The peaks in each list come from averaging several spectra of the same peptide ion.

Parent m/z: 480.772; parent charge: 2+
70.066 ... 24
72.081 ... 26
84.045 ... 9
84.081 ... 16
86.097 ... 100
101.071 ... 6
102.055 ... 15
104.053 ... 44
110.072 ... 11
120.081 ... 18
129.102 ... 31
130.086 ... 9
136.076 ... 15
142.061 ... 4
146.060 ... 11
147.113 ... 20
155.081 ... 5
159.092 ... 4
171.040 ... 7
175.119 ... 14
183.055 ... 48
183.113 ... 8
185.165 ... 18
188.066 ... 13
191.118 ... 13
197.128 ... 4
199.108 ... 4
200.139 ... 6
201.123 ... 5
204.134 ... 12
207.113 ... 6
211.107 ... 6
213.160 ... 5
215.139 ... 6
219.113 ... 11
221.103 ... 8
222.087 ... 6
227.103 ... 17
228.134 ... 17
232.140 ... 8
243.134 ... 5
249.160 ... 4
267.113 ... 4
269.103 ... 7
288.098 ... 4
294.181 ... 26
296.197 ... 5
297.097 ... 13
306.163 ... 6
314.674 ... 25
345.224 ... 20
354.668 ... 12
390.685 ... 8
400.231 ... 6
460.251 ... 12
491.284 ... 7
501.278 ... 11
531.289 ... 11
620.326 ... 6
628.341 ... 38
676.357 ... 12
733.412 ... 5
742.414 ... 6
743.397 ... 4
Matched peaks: y(1) (147.113) | y(2) (204.134) | y(5) (491.284) | y(6) (620.326) | y(7) (733.412) | b(2) (228.134) | y(1)-H2O (129.102) | y(1)-NH3 (130.086) | b(2)-NH3 (211.107) | a(2) (200.139) | V immonium (72.081) | E-H2O immonium (84.045) | K-NH3 immonium (84.081) | L/I immonium (86.097) | E immonium (102.055)
Peptide call: LNIESTVGK
ID confidence: secure
Calculated mass: 959.5288 Da; Share of listed intensity explained: 33%; Cleavages seen: 5 of 8; Source protein: Phosphate regulon sensor protein PhoR (phoR, P08400); Position in protein: 405-413

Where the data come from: The sample material stems from Escherichia coli. Dissociation method: HCD.